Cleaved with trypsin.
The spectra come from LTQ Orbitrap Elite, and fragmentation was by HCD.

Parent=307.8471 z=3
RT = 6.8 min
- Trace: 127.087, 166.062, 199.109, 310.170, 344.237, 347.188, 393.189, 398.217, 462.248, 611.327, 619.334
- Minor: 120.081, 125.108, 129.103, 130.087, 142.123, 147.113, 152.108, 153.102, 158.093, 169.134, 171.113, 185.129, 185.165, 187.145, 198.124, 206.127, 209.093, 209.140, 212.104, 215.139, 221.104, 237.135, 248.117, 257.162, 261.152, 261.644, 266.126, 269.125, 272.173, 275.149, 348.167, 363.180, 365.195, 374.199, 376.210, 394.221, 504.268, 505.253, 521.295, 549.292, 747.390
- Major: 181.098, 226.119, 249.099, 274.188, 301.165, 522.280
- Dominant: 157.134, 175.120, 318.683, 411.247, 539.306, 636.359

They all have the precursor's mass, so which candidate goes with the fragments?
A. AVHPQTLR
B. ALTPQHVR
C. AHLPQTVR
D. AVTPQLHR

B, which is ALTPQHVR.

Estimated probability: 0.99
Fragment ions: 157.134 a2+, 158.093 y1-NH3+, 171.113 internal-TP-CO, 175.120 y1+, 181.098 internal-TP-H2O, 185.129 b2+, 187.145 internal-LT-CO, 198.124 internal-PQ-CO, 199.109 internal-TP, 206.127 y3++, 209.140 internal-HV-CO, 215.139 internal-LT, 226.119 internal-PQ, 237.135 internal-HV, 257.162 y2-NH3+, 261.644 y4-NH3++, 266.126 internal-QH, 274.188 y2+, 310.170 y5-NH3++, 318.683 y5++, 363.180 internal-PQH, 365.195 internal-QHV, 394.221 y3-NH3+, 411.247 y3+, 462.248 internal-PQHV, 521.295 y4-H2O+, 522.280 y4-NH3+, 539.306 y4+, 619.334 y5-NH3+, 636.359 y5+